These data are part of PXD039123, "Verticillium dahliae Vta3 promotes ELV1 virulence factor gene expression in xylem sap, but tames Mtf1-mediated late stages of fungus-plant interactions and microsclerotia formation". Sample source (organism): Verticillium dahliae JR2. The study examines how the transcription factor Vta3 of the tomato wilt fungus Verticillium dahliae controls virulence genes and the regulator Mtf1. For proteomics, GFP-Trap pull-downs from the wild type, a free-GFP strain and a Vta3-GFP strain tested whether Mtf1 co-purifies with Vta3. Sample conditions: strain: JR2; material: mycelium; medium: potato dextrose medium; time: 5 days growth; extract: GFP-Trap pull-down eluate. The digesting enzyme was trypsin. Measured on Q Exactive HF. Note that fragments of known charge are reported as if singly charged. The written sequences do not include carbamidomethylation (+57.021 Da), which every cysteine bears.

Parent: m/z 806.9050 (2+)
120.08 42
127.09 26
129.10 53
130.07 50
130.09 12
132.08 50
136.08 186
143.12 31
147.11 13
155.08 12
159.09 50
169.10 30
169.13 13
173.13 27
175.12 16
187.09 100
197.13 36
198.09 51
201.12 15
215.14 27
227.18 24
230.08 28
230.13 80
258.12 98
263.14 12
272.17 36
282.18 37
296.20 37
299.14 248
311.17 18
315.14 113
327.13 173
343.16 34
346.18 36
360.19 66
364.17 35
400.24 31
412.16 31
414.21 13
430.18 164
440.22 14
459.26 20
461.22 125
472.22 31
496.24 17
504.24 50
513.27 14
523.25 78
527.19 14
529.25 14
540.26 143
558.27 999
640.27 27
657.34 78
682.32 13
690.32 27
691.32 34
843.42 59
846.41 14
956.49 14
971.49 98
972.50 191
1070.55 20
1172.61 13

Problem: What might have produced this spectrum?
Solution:
#1 AWGIDNIWVPPGCK: 90%

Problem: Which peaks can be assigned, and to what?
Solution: 147.11 -> y1, 364.17 -> y3, 461.22 -> y4, 558.27 -> y5, 657.34 -> y6, 843.42 -> y7, 1070.55 -> y9, 258.12 -> b2, 315.14 -> b3, 129.10 -> y1-18, 130.09 -> y1-17, 640.27 -> b6-17, 230.13 -> a2, 127.09 -> internal PG-28, 155.08 -> internal PG, 169.13 -> internal VP-28, 197.13 -> internal VP, 230.08 -> internal DN, 343.16 -> internal IDN, 412.16 -> internal PPGC, 414.21 -> internal NIW, 472.22 -> internal WGID, 159.09 -> imm W

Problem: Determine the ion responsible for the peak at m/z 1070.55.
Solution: The annotation at m/z 1070.55 is y9, which stands for the last 9 residues (NIWVPPGCK), charge 1+.

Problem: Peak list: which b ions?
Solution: b2 and b3.

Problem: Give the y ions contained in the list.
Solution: y1, y3, y4, y5, y6, y7 and y9.